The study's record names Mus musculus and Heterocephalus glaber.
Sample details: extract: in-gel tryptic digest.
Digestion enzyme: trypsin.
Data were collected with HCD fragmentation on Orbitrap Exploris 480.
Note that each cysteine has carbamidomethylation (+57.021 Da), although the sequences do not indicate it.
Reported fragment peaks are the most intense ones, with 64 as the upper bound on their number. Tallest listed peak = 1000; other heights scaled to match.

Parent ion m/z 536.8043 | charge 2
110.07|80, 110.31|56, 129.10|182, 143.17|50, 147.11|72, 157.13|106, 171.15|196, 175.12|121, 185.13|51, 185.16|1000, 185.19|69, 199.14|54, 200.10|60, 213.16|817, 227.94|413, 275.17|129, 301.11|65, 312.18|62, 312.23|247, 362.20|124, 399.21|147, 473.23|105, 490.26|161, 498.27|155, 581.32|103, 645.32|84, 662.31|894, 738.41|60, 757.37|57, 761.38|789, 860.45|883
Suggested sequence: VIVVGDQSAGK
ID confidence: secure
PTMs: none; Elemental formula: C46H81N13O16; Calculated monoisotopic mass: 1071.5924 Da; Explained intensity: 77%; Cleavages seen: 7 of 10; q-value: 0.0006; Precursor neutral mass: 1071.594 Da
Explained peaks: 147.11 (y1) | 275.17 (y3) | 362.20 (y4) | 490.26 (y5) | 662.31 (y7) | 761.38 (y8) | 860.45 (y9) | 213.16 (b2) | 312.23 (b3) | 129.10 (y1-H2O) | 473.23 (y5-NH3) | 185.16 (a2) | 171.15 (VV-CO internal) | 199.14 (VV internal) | 301.11 (GDQ internal)